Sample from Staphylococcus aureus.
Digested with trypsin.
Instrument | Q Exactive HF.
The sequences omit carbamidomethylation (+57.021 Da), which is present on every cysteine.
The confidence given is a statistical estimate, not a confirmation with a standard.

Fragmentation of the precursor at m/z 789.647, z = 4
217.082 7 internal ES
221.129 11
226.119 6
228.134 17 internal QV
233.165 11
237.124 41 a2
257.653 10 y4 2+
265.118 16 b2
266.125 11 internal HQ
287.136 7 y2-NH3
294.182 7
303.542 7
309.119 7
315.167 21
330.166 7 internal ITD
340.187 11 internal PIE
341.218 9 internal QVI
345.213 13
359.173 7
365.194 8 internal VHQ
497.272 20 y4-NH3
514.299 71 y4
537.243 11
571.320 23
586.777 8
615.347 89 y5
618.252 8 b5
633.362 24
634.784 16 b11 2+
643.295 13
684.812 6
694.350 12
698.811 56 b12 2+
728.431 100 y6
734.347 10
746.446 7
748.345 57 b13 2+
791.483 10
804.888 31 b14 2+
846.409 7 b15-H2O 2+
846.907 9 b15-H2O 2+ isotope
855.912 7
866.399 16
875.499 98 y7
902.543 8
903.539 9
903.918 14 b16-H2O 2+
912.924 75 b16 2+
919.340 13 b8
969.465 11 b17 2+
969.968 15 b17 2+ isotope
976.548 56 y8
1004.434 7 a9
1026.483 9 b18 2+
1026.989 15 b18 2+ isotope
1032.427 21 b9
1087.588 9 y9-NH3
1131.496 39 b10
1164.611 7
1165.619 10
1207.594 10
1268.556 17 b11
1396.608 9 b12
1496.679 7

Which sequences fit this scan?
TYESHGDELVHQVITDLNQTFITPIER
Posterior probability: 99%
Further peaks fit a co-eluting peptide: SNLVMMGVLPLEFK, 2+, precursor 789.43. Ions: y2 at 294.182 | b3 at 315.167 | y5 at 633.362 | y6 at 746.446 | y10 at 1164.611